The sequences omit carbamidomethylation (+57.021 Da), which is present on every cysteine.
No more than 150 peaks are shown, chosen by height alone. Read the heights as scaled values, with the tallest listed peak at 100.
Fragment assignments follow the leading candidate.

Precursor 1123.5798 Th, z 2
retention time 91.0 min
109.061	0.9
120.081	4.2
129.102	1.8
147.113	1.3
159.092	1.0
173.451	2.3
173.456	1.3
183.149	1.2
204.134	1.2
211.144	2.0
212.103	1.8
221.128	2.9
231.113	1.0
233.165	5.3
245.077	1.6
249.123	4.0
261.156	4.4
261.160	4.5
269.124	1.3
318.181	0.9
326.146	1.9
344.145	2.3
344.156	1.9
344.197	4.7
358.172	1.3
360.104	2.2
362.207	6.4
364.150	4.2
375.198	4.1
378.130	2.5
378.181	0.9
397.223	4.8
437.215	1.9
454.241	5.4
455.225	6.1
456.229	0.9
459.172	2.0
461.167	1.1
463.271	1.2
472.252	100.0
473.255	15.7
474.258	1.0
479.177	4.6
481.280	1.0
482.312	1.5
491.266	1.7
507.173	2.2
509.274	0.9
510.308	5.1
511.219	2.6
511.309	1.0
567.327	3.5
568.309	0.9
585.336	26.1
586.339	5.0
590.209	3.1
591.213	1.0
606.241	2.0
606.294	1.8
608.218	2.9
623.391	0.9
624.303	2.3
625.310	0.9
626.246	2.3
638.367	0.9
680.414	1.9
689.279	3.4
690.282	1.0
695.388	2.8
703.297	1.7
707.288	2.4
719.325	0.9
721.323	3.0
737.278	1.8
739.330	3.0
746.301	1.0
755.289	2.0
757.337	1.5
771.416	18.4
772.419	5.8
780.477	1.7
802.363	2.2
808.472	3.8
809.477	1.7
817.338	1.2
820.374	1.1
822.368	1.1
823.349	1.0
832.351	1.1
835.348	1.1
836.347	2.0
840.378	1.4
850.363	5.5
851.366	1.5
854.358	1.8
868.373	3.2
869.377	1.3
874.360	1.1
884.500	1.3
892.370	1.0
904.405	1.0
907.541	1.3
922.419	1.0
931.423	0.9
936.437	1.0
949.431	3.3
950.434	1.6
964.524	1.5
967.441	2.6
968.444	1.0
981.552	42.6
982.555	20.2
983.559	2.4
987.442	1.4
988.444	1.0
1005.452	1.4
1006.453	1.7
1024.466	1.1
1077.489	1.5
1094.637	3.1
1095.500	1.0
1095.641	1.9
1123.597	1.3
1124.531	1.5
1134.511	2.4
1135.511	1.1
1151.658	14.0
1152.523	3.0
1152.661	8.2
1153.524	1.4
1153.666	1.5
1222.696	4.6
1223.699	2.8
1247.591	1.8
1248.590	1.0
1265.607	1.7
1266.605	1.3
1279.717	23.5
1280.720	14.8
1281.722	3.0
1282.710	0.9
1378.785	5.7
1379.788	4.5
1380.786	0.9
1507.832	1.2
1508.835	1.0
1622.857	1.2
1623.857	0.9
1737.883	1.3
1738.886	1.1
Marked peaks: y(1) +K 147.113 | y(2) +G 204.134 | y(3) +G 261.156 | y(4) +N 375.198 | y(5) +P 472.252 | y(6) +L 585.336 | y(7) +W 771.416 | y(8) +I 884.500 | y(9) +P 981.552 | y(10) +L 1094.637 | y(11) +G 1151.658 | y(12) +A 1222.696 | y(13) +G 1279.717 | y(14) +V 1378.785 | y(15) +E 1507.832 | y(16) +D 1622.857 | y(17) +D 1737.883 | b(2) +LF 261.160 | b(3) +T 362.207 | b(4) +F 509.274 | b(5) +D 624.303 | b(6) +D 739.330 | b(7) +E 868.373 | b(8) +V 967.441 | b(9) +G 1024.466 | b(10) +A 1095.500 | b(11) +G 1152.523 | b(12) +L 1265.607 | y(1)-H2O 129.102 | y(4)-NH3 358.172 | y(5)-NH3 455.225 | y(6)-NH3 568.309 | y(9)-NH3 964.524 | b(3)-H2O 344.197 | b(4)-H2O 491.266 | b(5)-H2O 606.294 | b(6)-H2O 721.323 | b(7)-H2O 850.363 | b(8)-H2O 949.431 | b(9)-H2O 1006.453 | b(10)-H2O 1077.489 | b(11)-H2O 1134.511 | b(12)-H2O 1247.591 | a(2) 233.165 | a(4) 481.280 | a(7) 840.378 | a(11) 1124.531 | internal-LP-CO 183.149 | internal-LP 211.144 | internal-PN 212.103 | internal-FT-CO 221.128 | internal-FT-H2O 231.113 | internal-DE 245.077 | internal-FT 249.123 | internal-PNG 269.124 | internal-PNGG 326.146 | internal-DEV 344.145 | internal-DDE 360.104 | internal-TFD 364.150 | internal-FDD 378.130 | internal-PIW 397.223 | internal-DDEV 459.172 | internal-TFDD 479.177 | internal-FDDE 507.173 | internal-LPIW 510.308 | internal-FTFD 511.219 | immonium F 120.081 | immonium W 159.092 | y(5)-NH3 M+1 456.229 | y(5) M+1 473.255 | y(5) M+2 474.258 | internal-LPIW M+1 511.309 | y(6) M+1 586.339 | b(5) M+1 625.310 | y(7) M+1 772.419 | b(7)-H2O M+1 851.366 | b(7) M+1 869.377 | b(8)-H2O M+1 950.434 | b(8) M+1 968.444 | y(9) M+1 982.555 | y(9) M+2 983.559 | y(10) M+1 1095.641 | b(11)-H2O M+1 1135.511 | y(11) M+1 1152.661 | b(11) M+1 1153.524 | y(11) M+2 1153.666 | y(12) M+1 1223.699 | b(12)-H2O M+1 1248.590 | b(12) M+1 1266.605 | y(13) M+1 1280.720 | y(13) M+2 1281.722 | y(14) M+1 1379.788 | y(14) M+2 1380.786 | y(15) M+1 1508.835 | y(16) M+1 1623.857 | y(17) M+1 1738.886
Top candidate: LFTFDDEVGAGLPIWLPNGGK (high, 99%)
Modified residues: none | Formula: C106H156N24O30 | Theoretical neutral mass: 2245.1419 Da | Error: +1.4 ppm | Backbone bonds with an ion: 19 of 20 | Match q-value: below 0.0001 | Protein match: Threonine--tRNA ligase (thrS, A0AA86AK85) | Protein positions: 221-241 | Measured neutral mass: 2245.145 Da | Residues the ladder does not order: L1-F2

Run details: The study covers Sulfurospirillum multivorans and Sulfurospirillum cavolei NBRC 109482. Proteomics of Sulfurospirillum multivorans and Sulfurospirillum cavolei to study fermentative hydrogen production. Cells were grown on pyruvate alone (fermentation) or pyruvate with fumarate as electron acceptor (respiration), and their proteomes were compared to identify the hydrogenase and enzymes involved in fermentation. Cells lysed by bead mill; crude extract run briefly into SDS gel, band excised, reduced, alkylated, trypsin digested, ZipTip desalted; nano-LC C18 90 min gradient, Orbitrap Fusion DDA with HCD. Recorded for this sample: material: cells; extract: crude extract, short SDS gel cleanup. Digestion protease: trypsin. Instrument used: Orbitrap Fusion. Fragmentation used: HCD.